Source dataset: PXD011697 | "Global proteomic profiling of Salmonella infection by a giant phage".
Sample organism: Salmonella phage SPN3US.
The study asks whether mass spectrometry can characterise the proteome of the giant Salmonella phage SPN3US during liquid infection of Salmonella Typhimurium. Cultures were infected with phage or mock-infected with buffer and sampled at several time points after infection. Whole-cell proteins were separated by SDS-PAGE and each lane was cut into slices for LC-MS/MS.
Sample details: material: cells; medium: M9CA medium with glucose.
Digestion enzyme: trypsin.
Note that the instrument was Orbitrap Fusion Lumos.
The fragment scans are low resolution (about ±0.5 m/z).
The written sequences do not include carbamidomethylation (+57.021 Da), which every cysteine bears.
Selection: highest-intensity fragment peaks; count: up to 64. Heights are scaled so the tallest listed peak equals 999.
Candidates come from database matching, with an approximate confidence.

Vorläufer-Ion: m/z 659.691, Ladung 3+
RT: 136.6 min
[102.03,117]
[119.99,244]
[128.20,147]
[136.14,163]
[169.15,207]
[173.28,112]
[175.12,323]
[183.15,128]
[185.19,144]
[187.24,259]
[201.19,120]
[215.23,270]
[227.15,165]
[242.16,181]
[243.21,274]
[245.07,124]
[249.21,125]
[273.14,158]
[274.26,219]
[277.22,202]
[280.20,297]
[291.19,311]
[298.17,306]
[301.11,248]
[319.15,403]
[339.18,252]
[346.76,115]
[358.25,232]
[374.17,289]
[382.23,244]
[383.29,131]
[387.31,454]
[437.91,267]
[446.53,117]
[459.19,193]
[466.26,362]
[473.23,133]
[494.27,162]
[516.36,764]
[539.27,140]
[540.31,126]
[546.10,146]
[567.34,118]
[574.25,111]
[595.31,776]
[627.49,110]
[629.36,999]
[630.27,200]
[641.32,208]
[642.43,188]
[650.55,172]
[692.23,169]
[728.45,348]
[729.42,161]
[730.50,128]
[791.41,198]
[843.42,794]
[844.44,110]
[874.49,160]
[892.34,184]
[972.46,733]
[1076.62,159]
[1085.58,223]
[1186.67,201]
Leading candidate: [Acetyl]-LYFEPVTLEDVLEIVR
Reliability: 0.85
Intensity explained: 58% | Backbone bonds with an ion: 13 of 15 | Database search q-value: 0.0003 | Observed mass: 1976.051 Da | Residues whose order the peaks leave open: L1-Y2, P5-V6
Assigned peaks: y1 +R at 175.12, y2 +V at 274.26, y3 +I at 387.31, y4 +E at 516.36, y5 +L at 629.36, y6 +V at 728.45, y7 +D at 843.42, y8 +E at 972.46, y9 +L at 1085.58, y10 +T at 1186.67, b2 +[Acetyl]-LY at 319.15, b3 +F at 466.26, b4 +E at 595.31, b4++ at 298.17, b6 +PV at 791.41, b2-H2O at 301.11, b7-H2O at 874.49, b8-H2O++ at 494.27, a1 at 128.20, a2 at 291.19, b5 or y12++ at 692.23, Imm-F at 119.99, Imm-Y at 136.14, y5 isotope at 630.27, y6 isotope at 729.42, y7 isotope at 844.44